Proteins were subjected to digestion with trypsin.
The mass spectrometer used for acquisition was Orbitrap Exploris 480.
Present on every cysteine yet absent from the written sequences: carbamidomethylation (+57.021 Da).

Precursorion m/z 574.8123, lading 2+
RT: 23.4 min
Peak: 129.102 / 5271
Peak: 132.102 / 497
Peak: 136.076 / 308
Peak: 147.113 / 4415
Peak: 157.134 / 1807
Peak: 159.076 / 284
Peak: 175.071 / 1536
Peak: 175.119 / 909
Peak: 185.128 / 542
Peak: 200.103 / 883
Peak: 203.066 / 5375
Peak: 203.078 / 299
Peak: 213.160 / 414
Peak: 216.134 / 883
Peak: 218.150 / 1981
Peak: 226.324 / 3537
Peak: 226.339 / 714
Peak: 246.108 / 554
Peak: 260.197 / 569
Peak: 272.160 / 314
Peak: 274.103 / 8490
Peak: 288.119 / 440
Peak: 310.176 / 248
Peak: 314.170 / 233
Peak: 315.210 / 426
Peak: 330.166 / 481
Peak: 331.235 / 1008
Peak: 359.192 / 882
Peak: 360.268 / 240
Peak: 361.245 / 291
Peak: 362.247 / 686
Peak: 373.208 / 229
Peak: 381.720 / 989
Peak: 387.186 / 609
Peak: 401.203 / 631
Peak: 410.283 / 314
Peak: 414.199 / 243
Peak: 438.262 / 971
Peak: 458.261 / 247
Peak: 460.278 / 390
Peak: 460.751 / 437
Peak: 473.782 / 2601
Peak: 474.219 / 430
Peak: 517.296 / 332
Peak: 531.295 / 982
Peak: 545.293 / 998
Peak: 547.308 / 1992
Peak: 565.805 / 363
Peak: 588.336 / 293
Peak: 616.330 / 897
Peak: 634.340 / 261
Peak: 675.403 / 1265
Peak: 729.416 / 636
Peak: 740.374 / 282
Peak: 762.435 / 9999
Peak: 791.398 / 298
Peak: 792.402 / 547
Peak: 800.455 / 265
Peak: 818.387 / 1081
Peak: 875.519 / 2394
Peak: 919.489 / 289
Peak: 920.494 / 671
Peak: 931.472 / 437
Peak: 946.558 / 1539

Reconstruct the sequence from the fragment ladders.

In neutral form, the 2+ precursor at m/z 574.8123 has a mass of 1147.610 Da.

With water plus a proton (19.018) as the starting point, the y ladder from the C-terminus reads:
y1 147.113: +128.095 = K
y2 218.150: +71.037 = A
y3 331.235: +113.085 = L/I
y4 460.278: +129.043 = E
y5 547.308: +87.030 = S
y6 675.403: +128.095 = K
y7 762.435: +87.032 = S
y8 875.519: +113.084 = L/I
y9 946.558: +71.039 = A
How far from the last y ion to MH+? 202.06 = a gap, perhaps A + M, or D + S

b series, N-terminal end first, starting from the mass of a proton (1.007):
b2 203.066: +202.059 = a gap, perhaps A + M, or D + S
b3 274.103: +71.037 = A
b4 387.186: +113.083 = L/I
b5 474.219: +87.033 = S
b ion 818.387: +344.168 = a gap (residues unknown)
b ion 931.472: +113.085 = L/I
From the final b ion to the whole peptide (MH+ minus water): 199.13 = a gap, perhaps A + K

What the steps support is <gap 202.059>ALSKSELAK; they leave the rest open. L is written for L/I.

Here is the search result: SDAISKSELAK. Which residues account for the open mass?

Gap 202.059 -> SD (202.059)
Whole peptide: calculated 1147.608 Da, measured 1147.610.

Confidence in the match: 99%
Labelled peaks:
129.102  y1-H2O
147.113  y1
157.134  int(AI-CO)
175.071  a2
185.128  int(AI)
203.066  b2
216.134  int(SK)
218.150  y2
246.108  a3
272.160  int(AIS)
274.103  b3
314.170  int(ELA)
330.166  int(SEL)
331.235  y3
359.192  a4
373.208  y7-NH3^2
381.720  y7^2
387.186  b4
401.203  int(SELA)
438.262  y8^2
458.261  int(KSEL)
460.278  y4
473.782  y9^2
474.219  b5
531.295  y10^2
547.308  y5
565.805  parent-H2O^2
675.403  y6
762.435  y7
818.387  b8
875.519  y8
931.472  b9
946.558  y9